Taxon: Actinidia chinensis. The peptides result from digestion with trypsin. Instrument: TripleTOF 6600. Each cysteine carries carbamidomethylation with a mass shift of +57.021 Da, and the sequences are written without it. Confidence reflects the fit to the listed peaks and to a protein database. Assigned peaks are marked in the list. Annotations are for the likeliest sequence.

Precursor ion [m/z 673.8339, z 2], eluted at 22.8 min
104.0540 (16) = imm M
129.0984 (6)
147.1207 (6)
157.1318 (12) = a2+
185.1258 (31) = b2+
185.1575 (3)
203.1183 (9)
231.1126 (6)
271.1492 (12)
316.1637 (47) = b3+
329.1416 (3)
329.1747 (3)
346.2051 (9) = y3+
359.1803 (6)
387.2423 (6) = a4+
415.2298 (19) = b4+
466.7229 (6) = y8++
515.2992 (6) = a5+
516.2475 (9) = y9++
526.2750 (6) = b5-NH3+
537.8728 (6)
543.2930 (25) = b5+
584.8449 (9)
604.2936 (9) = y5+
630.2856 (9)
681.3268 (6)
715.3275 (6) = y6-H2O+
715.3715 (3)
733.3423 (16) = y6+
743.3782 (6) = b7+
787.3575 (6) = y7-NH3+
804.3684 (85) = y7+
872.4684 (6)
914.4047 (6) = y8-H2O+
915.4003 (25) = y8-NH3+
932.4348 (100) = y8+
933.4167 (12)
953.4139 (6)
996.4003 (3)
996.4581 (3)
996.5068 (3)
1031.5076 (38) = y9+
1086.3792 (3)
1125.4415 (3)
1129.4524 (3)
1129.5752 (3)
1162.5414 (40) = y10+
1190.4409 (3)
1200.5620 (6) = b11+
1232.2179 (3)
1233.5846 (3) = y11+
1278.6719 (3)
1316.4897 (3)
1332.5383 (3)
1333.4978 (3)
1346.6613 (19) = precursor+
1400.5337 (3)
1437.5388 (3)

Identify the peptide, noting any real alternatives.
LAMVQAEEEQAK - 0.99

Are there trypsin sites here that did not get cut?
It has none.